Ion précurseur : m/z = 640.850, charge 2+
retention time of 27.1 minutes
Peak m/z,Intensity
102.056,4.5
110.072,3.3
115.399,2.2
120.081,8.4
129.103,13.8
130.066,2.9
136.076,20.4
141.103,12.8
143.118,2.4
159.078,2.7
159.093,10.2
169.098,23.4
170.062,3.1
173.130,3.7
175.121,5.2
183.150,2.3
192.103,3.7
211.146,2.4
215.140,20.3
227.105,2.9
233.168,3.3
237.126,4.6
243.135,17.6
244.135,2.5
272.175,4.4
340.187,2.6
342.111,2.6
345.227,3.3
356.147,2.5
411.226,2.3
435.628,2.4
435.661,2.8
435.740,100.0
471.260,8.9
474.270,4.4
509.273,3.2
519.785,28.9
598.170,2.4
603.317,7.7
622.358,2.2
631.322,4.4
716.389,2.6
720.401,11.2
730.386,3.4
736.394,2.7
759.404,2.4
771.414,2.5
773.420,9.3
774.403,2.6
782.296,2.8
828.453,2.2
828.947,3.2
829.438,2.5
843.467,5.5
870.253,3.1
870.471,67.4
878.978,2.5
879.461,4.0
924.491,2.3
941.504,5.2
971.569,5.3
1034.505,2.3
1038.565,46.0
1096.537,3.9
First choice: IEPAPGLEELGR
Match probability: 99%
Mods: none
Calculated mass: 1279.6772 Da
Matched intensity: 67%
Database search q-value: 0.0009
Neutral mass: 1279.685 Da
Stretches of unproven order: I1-E2, G6-L7, L10-G11
Ion assignments:
m/z 435.740: y8^2+
m/z 870.471: y8
m/z 1038.565: y10
m/z 519.785: y10^2+
m/z 169.098: int PA
m/z 215.140: a2
m/z 243.135: b2
m/z 141.103: int PA-CO
m/z 773.420: y7
m/z 471.260: y9^2+
m/z 603.317: y5
m/z 941.504: y9
m/z 175.121: y1
m/z 102.056: Imm-E
m/z 474.270: y4
m/z 345.227: y3
m/z 227.105: int EP
m/z 340.187: b3
m/z 411.226: b4
m/z 924.491: y9-NH3

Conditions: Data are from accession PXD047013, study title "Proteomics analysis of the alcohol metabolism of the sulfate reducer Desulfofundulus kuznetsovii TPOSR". The biological source of the sample is Desulfofundulus sp. TPOSR. Cell pellets sonicated in Tris-HCl, reduced (DTT), denatured (urea), alkylated (acrylamide), protein aggregation capture on magnetic beads, trypsin digestion, C8 cleanup; nanoLC C18 50 min gradient, Orbitrap Exploris 480 MS/MS, label-free quantification. Recorded for this sample: strain: TPOSR (DSM 110707); genome: GCF_011393055.1; material: cells; treatment: methanol (20 mM) as electron donor; time: mid-exponential phase. The proteins underwent trypsin digestion. Spectra were acquired by HCD fragmentation; the instrument was Orbitrap Exploris 480.